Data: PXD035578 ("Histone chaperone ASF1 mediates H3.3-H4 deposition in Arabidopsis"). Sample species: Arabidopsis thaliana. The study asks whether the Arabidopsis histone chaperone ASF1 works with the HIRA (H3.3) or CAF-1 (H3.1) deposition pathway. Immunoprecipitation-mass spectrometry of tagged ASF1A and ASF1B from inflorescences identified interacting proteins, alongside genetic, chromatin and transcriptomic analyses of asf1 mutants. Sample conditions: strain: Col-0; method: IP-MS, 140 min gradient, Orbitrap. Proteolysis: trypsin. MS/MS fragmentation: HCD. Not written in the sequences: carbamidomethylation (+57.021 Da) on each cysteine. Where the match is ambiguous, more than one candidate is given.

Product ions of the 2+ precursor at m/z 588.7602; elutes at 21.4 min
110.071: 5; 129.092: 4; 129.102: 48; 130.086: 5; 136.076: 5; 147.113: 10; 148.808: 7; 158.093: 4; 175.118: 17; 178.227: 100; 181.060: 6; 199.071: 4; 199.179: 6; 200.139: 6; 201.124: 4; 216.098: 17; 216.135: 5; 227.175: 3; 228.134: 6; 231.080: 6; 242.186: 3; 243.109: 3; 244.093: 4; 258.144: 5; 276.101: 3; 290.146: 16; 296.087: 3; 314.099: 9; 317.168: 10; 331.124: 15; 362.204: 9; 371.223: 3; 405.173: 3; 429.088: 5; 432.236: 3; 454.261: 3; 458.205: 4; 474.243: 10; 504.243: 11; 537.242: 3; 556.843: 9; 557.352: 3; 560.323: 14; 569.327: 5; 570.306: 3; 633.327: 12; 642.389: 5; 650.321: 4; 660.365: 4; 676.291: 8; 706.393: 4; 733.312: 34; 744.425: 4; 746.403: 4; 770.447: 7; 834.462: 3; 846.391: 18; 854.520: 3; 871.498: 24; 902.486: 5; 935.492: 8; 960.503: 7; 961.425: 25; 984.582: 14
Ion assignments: 158.093 is y1-NH3; 175.118 is y1; 199.071 is b2-NH3; 216.098 is b2; 228.134 is internal LGG; 290.146 is y2; 314.099 is b3-NH3; 331.124 is b3; 405.173 is y3; 504.243 is y4; 676.291 is y6; 733.312 is y7; 846.391 is y8; 961.425 is y9
Possible sequences:
1. SQDLGGDVDDR, near certain
Modified residues: none
Formula: C45H73N15O22
Calculated mass: 1175.5055 Da
Precursor mass error: +0.3 ppm
Intensity explained: 30%
Bonds covered: 8 of 10
Observed mass: 1175.506 Da
Order not shown by the fragments: S1-Q2, G6-D7